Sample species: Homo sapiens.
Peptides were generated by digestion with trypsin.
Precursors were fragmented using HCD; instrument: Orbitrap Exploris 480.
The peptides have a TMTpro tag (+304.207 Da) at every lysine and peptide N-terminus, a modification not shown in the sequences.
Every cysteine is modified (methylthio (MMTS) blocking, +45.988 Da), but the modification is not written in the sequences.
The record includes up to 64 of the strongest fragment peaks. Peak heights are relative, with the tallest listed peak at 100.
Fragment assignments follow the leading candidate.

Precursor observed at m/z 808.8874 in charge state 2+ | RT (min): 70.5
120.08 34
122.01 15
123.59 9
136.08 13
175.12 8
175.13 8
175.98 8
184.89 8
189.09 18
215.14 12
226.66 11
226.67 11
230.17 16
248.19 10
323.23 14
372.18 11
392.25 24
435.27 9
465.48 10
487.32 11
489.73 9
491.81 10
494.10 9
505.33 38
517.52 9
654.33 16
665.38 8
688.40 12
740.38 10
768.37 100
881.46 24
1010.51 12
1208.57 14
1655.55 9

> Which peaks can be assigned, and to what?
* 768.37 = b4
* 505.33 = b2
* 392.25 = b1
* 881.46 = b5
* 189.09 = internal TS
* 654.33 = b3
* 1208.57 = b8-H2O
* 1010.51 = b6
* 215.14 = internal IT
* 372.18 = internal LEE
* 487.32 = b2-H2O
* 740.38 = a4

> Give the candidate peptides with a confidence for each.
SLCNLEESITSA, probability 99%

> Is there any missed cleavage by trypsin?
No, none.